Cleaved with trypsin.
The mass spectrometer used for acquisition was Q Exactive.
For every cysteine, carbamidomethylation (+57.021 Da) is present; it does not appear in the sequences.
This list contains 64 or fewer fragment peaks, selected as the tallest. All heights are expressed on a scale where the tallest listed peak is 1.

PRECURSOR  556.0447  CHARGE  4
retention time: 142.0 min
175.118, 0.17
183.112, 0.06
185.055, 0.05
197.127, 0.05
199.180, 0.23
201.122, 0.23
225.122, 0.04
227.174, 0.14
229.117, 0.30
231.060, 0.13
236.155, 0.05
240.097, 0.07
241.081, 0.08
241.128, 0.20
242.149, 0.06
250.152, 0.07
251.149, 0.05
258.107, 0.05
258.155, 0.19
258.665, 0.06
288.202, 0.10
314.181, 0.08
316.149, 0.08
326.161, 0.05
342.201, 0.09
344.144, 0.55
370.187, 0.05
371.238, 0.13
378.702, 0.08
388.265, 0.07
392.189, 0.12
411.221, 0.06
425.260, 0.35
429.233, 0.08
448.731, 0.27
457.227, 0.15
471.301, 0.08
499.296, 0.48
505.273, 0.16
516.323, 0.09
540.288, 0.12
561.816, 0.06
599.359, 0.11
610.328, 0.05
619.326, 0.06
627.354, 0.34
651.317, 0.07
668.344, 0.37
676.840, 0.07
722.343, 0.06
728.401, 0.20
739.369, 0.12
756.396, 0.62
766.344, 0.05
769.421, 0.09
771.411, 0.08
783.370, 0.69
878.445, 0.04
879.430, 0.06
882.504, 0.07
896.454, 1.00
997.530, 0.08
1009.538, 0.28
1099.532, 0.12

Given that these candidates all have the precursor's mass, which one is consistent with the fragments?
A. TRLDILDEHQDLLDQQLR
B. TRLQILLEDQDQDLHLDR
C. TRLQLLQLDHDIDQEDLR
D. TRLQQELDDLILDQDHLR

The answer is D. Ion matches (b and y): 5 for A, 8 for B, 6 for C and 23 for D.

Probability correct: 0.99
Peak labels: [(175.118, "y1+"), (199.180, "internal LI-CO"), (201.122, "internal LD-CO"), (227.174, "internal LI"), (229.117, "internal LD"), (231.060, "internal DD"), (240.097, "internal QE-H2O"), (241.128, "b2-NH3+"), (242.149, "internal LQ"), (250.152, "b4++"), (251.149, "internal HL"), (258.107, "internal QE"), (258.155, "b2+"), (288.202, "y2+"), (314.181, "b5++"), (326.161, "y5-NH3++"), (342.201, "internal DLI"), (344.144, "internal LDD"), (370.187, "b6-NH3++"), (371.238, "b3+"), (378.702, "b6++"), (392.189, "y6++"), (425.260, "y3+"), (448.731, "y7++"), (457.227, "internal LDDL"), (471.301, "a4+"), (499.296, "b4+"), (505.273, "y8++"), (540.288, "y4+"), (561.816, "y9++"), (599.359, "a5+"), (610.328, "b5-NH3+"), (619.326, "y10++"), (627.354, "b5+"), (651.317, "y5-NH3+"), (668.344, "y5+"), (676.840, "y11++"), (728.401, "a6+"), (739.369, "b6-NH3+"), (756.396, "b6+"), (766.344, "y6-NH3+"), (783.370, "y6+"), (878.445, "y7-H2O+"), (879.430, "y7-NH3+"), (896.454, "y7+"), (1009.538, "y8+"), (1099.532, "b9+")]